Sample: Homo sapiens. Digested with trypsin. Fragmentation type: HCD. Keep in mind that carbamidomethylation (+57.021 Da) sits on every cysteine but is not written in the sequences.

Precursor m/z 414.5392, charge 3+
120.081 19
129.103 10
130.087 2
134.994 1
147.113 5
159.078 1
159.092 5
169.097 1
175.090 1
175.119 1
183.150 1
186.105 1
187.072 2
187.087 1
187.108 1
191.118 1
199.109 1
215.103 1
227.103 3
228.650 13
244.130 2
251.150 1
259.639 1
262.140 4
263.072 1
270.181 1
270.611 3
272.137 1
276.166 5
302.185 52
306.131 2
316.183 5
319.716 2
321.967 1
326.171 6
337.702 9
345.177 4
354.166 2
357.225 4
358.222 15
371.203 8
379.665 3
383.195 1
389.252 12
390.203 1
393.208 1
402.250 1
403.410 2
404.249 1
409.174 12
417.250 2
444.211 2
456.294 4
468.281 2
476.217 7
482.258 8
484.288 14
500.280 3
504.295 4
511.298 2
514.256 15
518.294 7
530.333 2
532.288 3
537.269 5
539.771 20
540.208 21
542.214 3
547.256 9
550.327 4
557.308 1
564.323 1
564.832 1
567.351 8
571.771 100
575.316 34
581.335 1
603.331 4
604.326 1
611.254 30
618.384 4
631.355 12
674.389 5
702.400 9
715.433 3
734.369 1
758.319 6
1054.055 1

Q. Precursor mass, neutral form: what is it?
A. 1240.596 Da, calculated as (m/z − 1.00728) × 3.

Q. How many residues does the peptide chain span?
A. The peptide has 10 residues.

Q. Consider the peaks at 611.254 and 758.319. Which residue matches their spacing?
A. The spacing comes out at 147.065. That corresponds to phenylalanine (F), residue mass 147.068.

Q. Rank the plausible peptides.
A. VDRIFAMM[Oxidation]DK
Match confidence: highly likely
Other contenders: VDRIFAM[Oxidation]MDK [less likely]

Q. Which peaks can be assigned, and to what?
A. 147.113: y1+ | 262.140: y2+ | 409.174: y3+ | 270.611: y4++ | 611.254: y5+ | 306.131: y5++ | 758.319: y6+ | 379.665: y6++ | 514.256: y8++ | 571.771: y9++ | 215.103: b2+ | 371.203: b3+ | 186.105: b3++ | 484.288: b4+ | 631.355: b5+ | 316.183: b5++ | 702.400: b6+ | 129.103: y1-H2O+ | 130.087: y1-NH3+ | 244.130: y2-H2O+ | 345.177: y3-CH4SO+ | 476.217: y4-CH4SO+ | 547.256: y5-CH4SO+ | 482.258: y8-CH4SO++ | 539.771: y9-CH4SO++ | 187.108: a2+ | 456.294: a4+ | 393.208: parent-CH4SO+++ | 263.072: internal-M[Oxidation]D | 272.137: internal-DR | 532.288: internal-DRIF | 120.081: immonium F

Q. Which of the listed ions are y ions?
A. y1, y2, y3, y4, y5, y6, y8 and y9.

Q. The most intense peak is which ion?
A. m/z 571.771, ion y9++, the last 9 residues (DRIFAMMDK), charge 2+.